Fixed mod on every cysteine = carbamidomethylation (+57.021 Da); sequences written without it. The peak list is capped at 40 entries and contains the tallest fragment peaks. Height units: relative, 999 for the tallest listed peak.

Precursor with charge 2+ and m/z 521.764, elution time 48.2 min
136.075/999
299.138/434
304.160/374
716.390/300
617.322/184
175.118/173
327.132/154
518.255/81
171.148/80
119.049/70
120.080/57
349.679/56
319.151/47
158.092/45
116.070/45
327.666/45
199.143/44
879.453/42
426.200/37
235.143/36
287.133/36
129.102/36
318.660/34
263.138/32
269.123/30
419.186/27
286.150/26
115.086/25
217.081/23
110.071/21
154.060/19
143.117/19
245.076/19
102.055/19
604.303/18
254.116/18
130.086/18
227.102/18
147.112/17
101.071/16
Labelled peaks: {"y1 +R": 175.118, "y2 +E": 304.160, "y3 +D": 419.186, "y4 +V": 518.255, "y5 +V": 617.322, "y6 +V": 716.390, "y7 +Y": 879.453, "b2 +YY": 327.132, "b3 +V": 426.200, "y1-NH3": 158.092, "y2-H2O": 286.150, "y2-NH3": 287.133, "a2": 299.138, "int. VV-CO": 171.148, "int. VV": 199.143, "int. DE-CO": 217.081, "int. YV-CO": 235.143, "int. DE": 245.076, "int. YV": 263.138, "imm E": 102.055, "imm Y": 136.075}
Best candidate: YYVVVDER (99%)
Mods: none; Calculated mass: 1041.5131 Da; Bond coverage: 7 of 7; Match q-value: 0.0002; Protein match: Fibronectin type III domain containing protein (Bm4801, A0A4E9F3V9); Organism: Brugia malayi; Neutral mass: 1041.513 Da

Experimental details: The sample was obtained from Brugia malayi. The sample: material: microfilariae; time: microfilariae; treatment: PNGase F deglycosylation in 18O water; extract: total tryptic peptides (no enrichment). enzyme=trypsin. Mass spectrometer: Q Exactive. Fragmentation method: HCD.